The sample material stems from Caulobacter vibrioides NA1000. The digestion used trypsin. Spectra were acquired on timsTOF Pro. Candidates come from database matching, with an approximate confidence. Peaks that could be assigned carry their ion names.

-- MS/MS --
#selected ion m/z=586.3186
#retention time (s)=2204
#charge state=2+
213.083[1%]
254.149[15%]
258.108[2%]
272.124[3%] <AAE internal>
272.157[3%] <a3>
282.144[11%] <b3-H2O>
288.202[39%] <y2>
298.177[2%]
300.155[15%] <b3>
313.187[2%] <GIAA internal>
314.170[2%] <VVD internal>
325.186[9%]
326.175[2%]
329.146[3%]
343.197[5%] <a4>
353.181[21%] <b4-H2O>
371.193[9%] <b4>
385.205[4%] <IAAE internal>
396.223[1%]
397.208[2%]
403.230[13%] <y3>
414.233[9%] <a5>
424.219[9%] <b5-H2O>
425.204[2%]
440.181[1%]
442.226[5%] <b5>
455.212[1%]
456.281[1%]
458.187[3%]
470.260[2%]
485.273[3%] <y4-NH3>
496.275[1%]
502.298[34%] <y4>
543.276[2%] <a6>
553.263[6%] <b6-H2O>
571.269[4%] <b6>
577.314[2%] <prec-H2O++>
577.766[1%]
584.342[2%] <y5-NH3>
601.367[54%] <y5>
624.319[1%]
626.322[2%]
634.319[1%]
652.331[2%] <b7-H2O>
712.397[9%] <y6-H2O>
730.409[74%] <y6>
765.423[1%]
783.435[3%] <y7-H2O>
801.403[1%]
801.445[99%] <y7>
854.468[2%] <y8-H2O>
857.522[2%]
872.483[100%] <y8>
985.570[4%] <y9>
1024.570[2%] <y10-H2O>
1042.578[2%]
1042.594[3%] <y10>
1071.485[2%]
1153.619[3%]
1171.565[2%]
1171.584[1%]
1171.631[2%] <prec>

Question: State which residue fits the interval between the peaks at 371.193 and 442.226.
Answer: The match is alanine (A): gap 71.033, residue mass 71.037.

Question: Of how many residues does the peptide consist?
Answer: 11 residues in total.

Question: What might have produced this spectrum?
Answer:
#1 EGIAAEVVDLR (confidence 0.99)

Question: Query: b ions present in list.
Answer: b3, b4, b5 and b6.

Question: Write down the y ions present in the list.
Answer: y2, y3, y4, y5, y6, y7, y8, y9 and y10.

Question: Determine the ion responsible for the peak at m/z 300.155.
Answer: m/z 300.155 is assigned as b3, that is, the first 3 residues (EGI), charge 1+.